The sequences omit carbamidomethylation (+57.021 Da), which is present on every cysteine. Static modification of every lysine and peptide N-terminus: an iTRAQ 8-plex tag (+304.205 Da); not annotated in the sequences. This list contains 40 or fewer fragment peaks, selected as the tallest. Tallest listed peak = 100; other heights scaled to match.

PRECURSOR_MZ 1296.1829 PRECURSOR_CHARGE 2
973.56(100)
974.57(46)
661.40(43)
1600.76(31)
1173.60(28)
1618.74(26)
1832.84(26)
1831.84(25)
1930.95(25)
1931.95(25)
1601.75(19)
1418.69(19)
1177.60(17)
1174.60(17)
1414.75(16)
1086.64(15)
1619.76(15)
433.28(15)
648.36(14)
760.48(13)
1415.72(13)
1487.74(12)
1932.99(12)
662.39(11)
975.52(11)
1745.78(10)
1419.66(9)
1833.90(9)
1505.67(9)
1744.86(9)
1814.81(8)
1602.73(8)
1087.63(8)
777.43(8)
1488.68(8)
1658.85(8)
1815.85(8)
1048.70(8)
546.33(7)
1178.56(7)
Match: QLDVSSNELQSLPVELCSLR 99%
Theoretical neutral mass: 2590.3579 Da; Mass error: -2.6 ppm; Intensity explained: 92%; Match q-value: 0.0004; Order not shown by the fragments: S6-N7, L9-Q10, P13-V14, L16-R20
Annotation: 973.56 -> y8, 974.57 -> y8+i, 661.40 -> b3, 1600.76 -> b12-H2O, 1173.60 -> y10, 1618.74 -> b12, 1832.84 -> y16+i, 1831.84 -> y16, 1930.95 -> y17, 1931.95 -> y17+i, 1601.75 -> b12-H2O+i, 1418.69 -> b10, 1177.60 -> b8, 1174.60 -> y10+i, 1414.75 -> y12, 1086.64 -> y9, 1619.76 -> b12+i, 433.28 -> b1, 648.36 -> y5, 760.48 -> b4, 1415.72 -> y12+i, 1487.74 -> b11-H2O, 662.39 -> b3+i, 1745.78 -> y15+i, 1419.66 -> b10+i, 1505.67 -> b11, 1744.86 -> y15, 1814.81 -> y16-NH3 or b14, 1087.63 -> y9+i, 777.43 -> y6, 1488.68 -> b11-H2O+i, 1048.70 -> b7, 546.33 -> b2, 1178.56 -> b8+i

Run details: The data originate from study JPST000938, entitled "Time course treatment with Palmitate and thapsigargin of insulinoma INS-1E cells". Species of origin: Rattus rattus. Conditions of this sample: material: INS-1E insulinoma cells; strain: INS-1E. Digest: trypsin. MS/MS on LTQ Orbitrap Velos, fragmentation by CID. MS2 resolution: low (0.5 m/z tolerance).